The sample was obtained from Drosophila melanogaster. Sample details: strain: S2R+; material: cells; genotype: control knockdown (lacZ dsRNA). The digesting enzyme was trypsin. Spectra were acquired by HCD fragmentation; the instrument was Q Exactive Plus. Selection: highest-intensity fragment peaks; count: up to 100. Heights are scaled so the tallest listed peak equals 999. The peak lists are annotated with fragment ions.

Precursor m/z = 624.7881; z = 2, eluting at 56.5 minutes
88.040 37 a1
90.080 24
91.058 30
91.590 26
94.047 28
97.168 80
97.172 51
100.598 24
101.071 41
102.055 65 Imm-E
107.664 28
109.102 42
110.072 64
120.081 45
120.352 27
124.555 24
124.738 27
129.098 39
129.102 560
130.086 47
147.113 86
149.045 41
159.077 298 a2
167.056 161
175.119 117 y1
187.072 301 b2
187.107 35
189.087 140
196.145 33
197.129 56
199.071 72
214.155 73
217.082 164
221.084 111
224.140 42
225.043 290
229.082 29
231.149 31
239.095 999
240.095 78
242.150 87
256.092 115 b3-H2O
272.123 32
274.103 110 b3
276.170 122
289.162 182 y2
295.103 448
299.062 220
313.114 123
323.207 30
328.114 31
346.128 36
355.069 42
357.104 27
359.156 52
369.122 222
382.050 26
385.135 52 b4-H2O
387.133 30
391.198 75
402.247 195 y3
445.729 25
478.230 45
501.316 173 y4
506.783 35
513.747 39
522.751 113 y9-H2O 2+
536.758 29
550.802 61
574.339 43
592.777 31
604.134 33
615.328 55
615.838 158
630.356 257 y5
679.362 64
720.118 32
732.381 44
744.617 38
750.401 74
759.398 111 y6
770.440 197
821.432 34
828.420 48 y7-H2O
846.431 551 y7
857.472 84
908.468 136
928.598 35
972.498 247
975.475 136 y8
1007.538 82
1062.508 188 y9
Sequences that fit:
- DASESEEVINR, probability 0.99
Elemental formula: C49H81N15O23
Error: -1.1 ppm
Intensity explained: 31%
Protein match: E3 ubiquitin-protein ligase hyd (hyd, P51592)
Protein positions: 1615-1625
Protein's organism: Drosophila melanogaster